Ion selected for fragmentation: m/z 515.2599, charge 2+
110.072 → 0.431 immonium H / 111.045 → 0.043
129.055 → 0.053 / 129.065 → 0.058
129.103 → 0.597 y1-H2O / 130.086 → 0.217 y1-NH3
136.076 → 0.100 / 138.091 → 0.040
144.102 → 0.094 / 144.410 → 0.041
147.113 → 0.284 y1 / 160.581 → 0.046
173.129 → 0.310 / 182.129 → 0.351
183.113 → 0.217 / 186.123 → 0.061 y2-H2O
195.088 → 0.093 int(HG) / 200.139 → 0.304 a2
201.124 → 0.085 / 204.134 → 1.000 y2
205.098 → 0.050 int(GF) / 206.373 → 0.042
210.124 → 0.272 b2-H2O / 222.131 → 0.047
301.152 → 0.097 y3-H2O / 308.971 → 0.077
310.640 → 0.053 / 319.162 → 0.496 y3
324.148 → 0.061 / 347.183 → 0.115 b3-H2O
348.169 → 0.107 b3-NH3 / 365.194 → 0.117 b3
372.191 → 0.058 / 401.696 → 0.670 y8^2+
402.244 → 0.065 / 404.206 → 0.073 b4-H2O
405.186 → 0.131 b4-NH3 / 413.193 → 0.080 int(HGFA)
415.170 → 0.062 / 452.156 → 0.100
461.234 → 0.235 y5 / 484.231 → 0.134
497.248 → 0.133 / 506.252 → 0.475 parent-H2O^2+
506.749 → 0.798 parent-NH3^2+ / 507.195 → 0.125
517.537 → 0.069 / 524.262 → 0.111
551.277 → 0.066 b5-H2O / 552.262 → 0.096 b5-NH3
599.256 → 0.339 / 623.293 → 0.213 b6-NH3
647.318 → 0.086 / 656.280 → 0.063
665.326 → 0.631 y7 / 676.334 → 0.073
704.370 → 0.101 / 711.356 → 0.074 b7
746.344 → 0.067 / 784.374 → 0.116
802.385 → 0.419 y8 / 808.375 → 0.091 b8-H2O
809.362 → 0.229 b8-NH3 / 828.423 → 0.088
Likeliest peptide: QVHGFAAN(deam)GK
Conf.: 99%
Chemical formula: C45H68N14O14
Calculated monoisotopic mass: 1028.5039 Da
Explained intensity: 71%
Bond coverage: 6 of 9
Order not shown by the fragments: Q1-V2, G4-F5

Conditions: Species: Homo sapiens. Digested with trypsin. Frag. method: HCD.